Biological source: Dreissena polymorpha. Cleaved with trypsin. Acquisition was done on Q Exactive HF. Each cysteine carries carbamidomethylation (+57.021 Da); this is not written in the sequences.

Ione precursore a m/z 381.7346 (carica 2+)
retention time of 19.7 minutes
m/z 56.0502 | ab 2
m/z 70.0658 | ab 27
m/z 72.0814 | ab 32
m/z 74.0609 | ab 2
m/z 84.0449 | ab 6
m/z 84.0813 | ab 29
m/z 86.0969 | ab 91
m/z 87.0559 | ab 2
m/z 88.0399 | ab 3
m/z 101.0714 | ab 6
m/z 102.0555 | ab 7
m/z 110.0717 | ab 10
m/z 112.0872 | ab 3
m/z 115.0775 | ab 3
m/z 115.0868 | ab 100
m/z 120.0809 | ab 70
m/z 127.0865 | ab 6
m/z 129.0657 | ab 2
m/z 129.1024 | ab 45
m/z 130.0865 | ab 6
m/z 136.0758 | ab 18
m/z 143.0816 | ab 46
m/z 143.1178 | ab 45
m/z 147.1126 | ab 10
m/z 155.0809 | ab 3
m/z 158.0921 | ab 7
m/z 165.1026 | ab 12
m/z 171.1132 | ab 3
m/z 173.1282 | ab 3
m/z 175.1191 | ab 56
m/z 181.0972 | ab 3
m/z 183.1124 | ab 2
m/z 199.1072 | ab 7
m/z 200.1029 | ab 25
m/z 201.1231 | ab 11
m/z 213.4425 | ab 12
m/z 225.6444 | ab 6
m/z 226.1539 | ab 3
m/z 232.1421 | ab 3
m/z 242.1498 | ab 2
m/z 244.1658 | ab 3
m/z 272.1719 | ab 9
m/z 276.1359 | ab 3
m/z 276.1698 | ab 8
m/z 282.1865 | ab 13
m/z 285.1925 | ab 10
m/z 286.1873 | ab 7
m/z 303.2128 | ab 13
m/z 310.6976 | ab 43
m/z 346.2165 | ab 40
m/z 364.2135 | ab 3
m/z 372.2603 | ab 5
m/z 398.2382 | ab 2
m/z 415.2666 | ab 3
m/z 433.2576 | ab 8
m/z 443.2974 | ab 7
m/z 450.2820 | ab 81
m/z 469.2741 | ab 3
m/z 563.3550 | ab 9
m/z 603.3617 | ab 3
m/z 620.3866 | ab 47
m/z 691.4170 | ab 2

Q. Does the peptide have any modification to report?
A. No modifications to list.

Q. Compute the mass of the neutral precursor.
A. 761.455 Da, calculated as (m/z − 1.00728) × 2.

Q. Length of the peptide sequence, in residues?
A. 7 amino acid residues.

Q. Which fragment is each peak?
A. y1 (175.1191), y2 (303.2128), y3 (450.2820), y4²⁺ (282.1865), y5 (620.3866), y5²⁺ (310.6976), y6²⁺ (346.2165), b2 (143.0816), b3 (200.1029), y1-NH3 (158.0921), y2-NH3 (286.1873), y3-NH3 (433.2576), y5-NH3 (603.3617), a2 (115.0868), internal AG-CO (101.0714), internal AG (129.0657), internal GI-CO (143.1178), internal GI (171.1132), internal AGI (242.1498), internal FK (276.1698), imm(K-NH3) (84.0813), imm(L/I) (86.0969), imm(R-NH3) (112.0872), imm(F) (120.0809)

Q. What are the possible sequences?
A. AAGIFKR, 0.99